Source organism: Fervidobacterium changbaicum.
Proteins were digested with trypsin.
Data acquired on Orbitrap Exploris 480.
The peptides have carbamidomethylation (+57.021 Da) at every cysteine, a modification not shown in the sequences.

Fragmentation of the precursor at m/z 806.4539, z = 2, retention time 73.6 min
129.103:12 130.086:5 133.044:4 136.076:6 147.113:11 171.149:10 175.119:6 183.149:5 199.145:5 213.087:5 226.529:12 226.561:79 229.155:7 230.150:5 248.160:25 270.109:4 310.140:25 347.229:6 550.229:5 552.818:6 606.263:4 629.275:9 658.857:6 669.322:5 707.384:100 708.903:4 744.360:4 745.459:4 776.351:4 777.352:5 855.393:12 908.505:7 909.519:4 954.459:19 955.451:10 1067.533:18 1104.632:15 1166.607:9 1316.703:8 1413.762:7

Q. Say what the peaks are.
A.
- y(1), 147.113
- y(2), 248.160
- y(3), 347.229
- y(8), 908.505
- y(10), 1104.632
- y(10)++, 552.818
- y(12), 1316.703
- y(12)++, 658.857
- y(13), 1413.762
- y(13)++, 707.384
- b(2), 199.145
- y(1)-H2O, 129.103
- y(1)-NH3, 130.086
- y(2)-H2O, 230.150
- a(2), 171.149
- int PD, 213.087
- int PPD, 310.140
- int PPDPVY, 669.322
- imm. Y, 136.076

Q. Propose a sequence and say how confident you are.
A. VVPPDPVYGEVLVTK, probability 99%